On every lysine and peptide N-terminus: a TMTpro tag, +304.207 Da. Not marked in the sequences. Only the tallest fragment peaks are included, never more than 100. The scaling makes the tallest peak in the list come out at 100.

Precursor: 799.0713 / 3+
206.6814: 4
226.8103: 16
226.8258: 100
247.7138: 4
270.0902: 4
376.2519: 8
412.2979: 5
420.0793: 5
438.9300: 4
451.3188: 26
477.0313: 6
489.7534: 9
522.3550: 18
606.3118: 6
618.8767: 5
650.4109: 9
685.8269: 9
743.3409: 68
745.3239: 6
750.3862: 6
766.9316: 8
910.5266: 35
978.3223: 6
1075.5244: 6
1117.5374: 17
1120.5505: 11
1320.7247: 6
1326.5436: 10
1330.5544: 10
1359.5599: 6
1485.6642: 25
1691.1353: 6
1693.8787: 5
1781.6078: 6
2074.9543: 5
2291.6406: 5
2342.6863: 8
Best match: AAMERDNFMDPYQAK, probability 99%
PTMs: only the fixed ones
Monoisotopic mass: 2394.1957 Da
Precursor mass error: -1.5 ppm
Bond coverage: 7 of 14
Source protein: ATP-dependent Clp protease proteolytic subunit (clpP, Q6MH11)
Observed mass: 2394.192 Da
Fragment assignments:
451.32 y1
522.36 y2
650.41 y3
910.53 y5
376.25 b1
489.75 b6(2+)
685.83 b9(2+)
1485.66 b10
743.34 b10(2+)
1075.52 b7-NH3

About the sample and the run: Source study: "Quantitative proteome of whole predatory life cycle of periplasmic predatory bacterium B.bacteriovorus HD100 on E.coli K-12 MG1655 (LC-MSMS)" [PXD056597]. The biological material was derived from Bdellovibrio bacteriovorus HD100. The sample: strain: HD100 and K-12 MG1655; material: cell pellet; genotype: wild type; medium: Ca/HEPES buffer. For digestion, trypsin was used. Mass spectrometer: Orbitrap Fusion Lumos.